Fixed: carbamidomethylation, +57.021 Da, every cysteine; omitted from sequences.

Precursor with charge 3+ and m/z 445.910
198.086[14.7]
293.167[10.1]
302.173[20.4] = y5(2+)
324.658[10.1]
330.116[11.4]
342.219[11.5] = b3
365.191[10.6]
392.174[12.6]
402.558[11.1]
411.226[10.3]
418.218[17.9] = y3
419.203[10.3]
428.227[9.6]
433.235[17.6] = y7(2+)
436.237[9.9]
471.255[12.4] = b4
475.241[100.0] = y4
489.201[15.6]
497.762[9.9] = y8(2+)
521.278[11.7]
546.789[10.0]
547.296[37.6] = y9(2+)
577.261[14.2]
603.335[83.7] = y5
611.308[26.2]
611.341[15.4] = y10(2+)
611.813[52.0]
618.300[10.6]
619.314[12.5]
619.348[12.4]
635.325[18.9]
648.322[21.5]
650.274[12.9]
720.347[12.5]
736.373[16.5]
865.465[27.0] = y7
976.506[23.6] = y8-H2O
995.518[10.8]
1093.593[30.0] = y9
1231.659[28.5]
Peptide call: NKVEYVKGWGR
Confidence: 0.99
Molecular formula: C61H94N18O16
Theoretical neutral mass: 1334.7095 Da
Share of listed intensity explained: 50%

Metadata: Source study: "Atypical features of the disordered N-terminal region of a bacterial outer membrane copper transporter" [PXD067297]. The sample was taken from Caulobacter vibrioides NA1000. Conditions of this sample: strain: NA1000; medium: PYE. Protein cleavage by trypsin. Recorded on timsTOF Pro.